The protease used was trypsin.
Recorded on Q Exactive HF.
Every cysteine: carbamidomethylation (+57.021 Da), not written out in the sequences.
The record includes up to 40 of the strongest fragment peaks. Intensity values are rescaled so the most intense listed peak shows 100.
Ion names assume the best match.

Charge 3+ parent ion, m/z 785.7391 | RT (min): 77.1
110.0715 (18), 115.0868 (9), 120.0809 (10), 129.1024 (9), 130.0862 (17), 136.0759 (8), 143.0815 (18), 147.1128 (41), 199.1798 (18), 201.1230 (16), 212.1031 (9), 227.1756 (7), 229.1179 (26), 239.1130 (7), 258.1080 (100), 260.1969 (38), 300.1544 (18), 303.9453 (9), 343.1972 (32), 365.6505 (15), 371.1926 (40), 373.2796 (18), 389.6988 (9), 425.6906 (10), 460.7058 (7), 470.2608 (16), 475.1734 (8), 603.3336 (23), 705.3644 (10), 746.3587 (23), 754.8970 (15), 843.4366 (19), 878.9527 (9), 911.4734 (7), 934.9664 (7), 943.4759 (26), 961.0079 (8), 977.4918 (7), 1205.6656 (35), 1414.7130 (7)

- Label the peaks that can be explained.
  immonium H (110.0715), a2 (115.0868), y1-H2O (129.1024), y1-NH3 (130.0862), immonium Y (136.0759), b2 (143.0815), y1 (147.1128), int II-CO (199.1798), int DL-CO (201.1230), int II (227.1756), int DL (229.1179), b3 (258.1080), y2 (260.1969), int ADL (300.1544), a4 (343.1972), b4 (371.1926), y3 (373.2796), b5 (470.2608), y10^2+ (603.3336), y12^2+ (705.3644), y14^2+ (843.4366), y15^2+ (878.9527), y16-CH4SO^2+ (911.4734), y16-NH3^2+ (934.9664), y16^2+ (943.4759), y10 (1205.6656)

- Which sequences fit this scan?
  AADLVEALYGM[+15.9949]PHNNQEIILK
Match confidence: very high, 99%

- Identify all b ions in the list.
  b2, b3, b4 and b5.

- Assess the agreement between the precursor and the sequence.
  Theoretical m/z 785.7386; mass error +0.6 ppm.

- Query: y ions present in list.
  y1, y2, y3, y10, y12, y14, y15 and y16.

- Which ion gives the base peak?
  The signal at m/z 258.1080 is annotated b3: the first 3 residues (AAD), charge 1+.